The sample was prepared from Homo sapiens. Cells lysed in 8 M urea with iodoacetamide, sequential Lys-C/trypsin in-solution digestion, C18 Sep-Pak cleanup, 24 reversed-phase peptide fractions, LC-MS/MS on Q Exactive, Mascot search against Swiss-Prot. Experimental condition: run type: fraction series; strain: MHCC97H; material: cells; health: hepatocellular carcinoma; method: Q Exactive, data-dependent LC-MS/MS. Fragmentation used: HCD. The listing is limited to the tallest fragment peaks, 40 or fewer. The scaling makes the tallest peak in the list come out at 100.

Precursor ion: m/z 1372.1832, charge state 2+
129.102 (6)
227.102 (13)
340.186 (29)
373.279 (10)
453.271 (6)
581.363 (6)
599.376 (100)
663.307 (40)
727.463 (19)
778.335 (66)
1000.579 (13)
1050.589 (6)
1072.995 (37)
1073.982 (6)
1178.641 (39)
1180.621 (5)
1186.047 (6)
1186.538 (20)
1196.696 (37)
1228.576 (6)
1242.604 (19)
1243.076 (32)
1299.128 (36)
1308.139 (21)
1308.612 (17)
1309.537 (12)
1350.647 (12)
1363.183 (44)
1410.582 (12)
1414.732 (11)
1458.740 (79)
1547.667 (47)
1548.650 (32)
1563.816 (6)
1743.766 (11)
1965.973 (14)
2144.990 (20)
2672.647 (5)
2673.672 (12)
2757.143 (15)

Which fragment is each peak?
373.279	y(3)
599.376	y(5)
727.463	y(6)
1000.579	y(8)
1196.696	y(10)
663.307	b(5)
778.335	b(6)
1309.537	b(11)
1410.582	b(12)
1547.667	b(13)
1743.766	b(15)
2144.990	b(18)
1072.995	b(18) 2+
1186.047	b(20) 2+
1242.604	b(21) 2+
1299.128	b(22) 2+
129.102	y(1)-H2O
581.363	y(5)-H2O
1363.183	precursor-H2O 2+
227.102	int. PE
340.186	int. PEI
453.271	int. PEII

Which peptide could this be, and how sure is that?
VYREDDTATEETHPVSWKPEIIK
Conf.: almost certain, 99%
Other candidates: none